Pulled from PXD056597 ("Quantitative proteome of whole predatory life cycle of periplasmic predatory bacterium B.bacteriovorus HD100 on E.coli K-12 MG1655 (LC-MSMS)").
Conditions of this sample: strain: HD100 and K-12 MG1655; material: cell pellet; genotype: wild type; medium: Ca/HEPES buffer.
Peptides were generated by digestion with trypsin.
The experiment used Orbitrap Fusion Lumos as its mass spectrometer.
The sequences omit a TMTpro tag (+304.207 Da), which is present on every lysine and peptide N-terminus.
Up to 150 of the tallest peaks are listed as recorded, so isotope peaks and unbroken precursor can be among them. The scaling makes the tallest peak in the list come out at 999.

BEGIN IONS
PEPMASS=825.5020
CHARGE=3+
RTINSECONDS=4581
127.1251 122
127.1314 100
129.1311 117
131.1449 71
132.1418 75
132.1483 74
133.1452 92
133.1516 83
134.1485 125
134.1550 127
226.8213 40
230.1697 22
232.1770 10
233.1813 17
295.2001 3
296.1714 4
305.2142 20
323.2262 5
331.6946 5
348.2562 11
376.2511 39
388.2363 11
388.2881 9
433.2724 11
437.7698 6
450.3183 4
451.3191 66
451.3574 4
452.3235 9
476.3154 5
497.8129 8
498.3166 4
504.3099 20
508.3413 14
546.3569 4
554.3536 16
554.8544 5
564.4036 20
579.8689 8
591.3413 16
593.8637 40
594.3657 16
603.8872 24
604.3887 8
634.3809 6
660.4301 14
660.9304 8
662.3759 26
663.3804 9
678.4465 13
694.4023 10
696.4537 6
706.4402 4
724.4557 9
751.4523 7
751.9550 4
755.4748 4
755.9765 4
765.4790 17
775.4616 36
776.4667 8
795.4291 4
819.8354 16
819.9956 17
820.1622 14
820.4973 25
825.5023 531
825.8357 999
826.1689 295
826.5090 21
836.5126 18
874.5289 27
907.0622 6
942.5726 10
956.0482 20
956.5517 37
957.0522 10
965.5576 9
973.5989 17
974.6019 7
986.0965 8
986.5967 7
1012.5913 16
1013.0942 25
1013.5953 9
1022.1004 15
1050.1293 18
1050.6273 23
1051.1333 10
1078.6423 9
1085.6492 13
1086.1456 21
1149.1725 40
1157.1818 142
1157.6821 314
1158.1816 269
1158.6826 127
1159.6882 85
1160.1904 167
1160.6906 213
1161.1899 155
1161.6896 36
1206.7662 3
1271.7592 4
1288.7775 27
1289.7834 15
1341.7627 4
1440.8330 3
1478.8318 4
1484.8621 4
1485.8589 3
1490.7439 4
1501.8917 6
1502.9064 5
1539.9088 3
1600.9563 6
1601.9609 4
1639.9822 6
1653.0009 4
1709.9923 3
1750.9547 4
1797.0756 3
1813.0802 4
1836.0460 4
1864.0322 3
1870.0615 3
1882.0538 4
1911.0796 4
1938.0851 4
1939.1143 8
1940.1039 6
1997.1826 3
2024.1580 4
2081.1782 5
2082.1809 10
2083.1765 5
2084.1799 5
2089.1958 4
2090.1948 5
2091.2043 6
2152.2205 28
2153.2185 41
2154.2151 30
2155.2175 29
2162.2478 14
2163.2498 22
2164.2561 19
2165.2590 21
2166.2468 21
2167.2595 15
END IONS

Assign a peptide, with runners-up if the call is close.
AGASALVVGRPILEASNIK - 99%

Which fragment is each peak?
825.8357 is precursor 3+ isotope; 825.5023 is precursor 3+; 826.1689 is precursor 3+ 2nd isotope; 134.1550 is tag reporter; 134.1485 is tag reporter; 127.1251 is tag reporter; 129.1311 is tag reporter; 127.1314 is tag reporter; 133.1452 is tag reporter; 133.1516 is tag reporter; 132.1418 is tag reporter; 132.1483 is tag reporter; 131.1449 is tag reporter; 451.3191 is y1; 593.8637 is b10 2+; 376.2511 is b1; 956.5517 is b17 2+ isotope; 775.4616 is b6; 874.5289 is b7; 1288.7775 is y9; 662.3759 is b5; 820.4973 is b14 2+ isotope; 1013.0942 is y17-NH3 2+; 1050.6273 is y18 2+ isotope; 826.5090 is precursor 3+ 3rd isotope; 305.2142 is cleaved tag; 956.0482 is b17 2+; 504.3099 is b3; 564.4036 is y2; 836.5126 is y5; 1050.1293 is y18 2+; 819.9956 is b14 2+; 765.4790 is y4; 973.5989 is b8; 1012.5913 is b18 2+; 594.3657 is b10 2+ isotope; 591.3413 is b4; 1289.7834 is y9 isotope; 678.4465 is y3; 348.2562 is a1; 433.2724 is b2; 957.0522 is b17 2+ 2nd isotope; 1051.1333 is y18 2+ 2nd isotope; 1078.6423 is y7; 452.3235 is y1 isotope; 663.3804 is b5 isotope; 965.5576 is y6; 1013.5953 is y17-NH3 2+ isotope; 776.4667 is b6 isotope; 986.0965 is y16 2+; 751.4523 is y11 2+; 986.5967 is y16 2+ isotope; 974.6019 is b8 isotope; 907.0622 is y14 2+; 634.3809 is a5; 1501.8917 is y11; 1600.9563 is y12; 476.3154 is a3; 1502.9064 is y11 isotope; 751.9550 is y11 2+ isotope; 1484.8621 is y11-NH3; 1601.9609 is y12 isotope; 1271.7592 is y9-NH3; 755.9765 is b13 2+ isotope; 1911.0796 is b17; 755.4748 is b13 2+; 1485.8589 is y11-NH3 isotope

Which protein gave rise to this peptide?
Orotidine 5'-phosphate decarboxylase (pyrF, Q6MIZ8), residues 207 to 225.

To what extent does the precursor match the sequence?
From the calculated m/z, 825.5032, an error of -1.4 ppm follows.

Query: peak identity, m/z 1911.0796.
The annotation at m/z 1911.0796 is b17, which stands for the first 17 residues (AGASALVVGRPILEASN), charge 1+.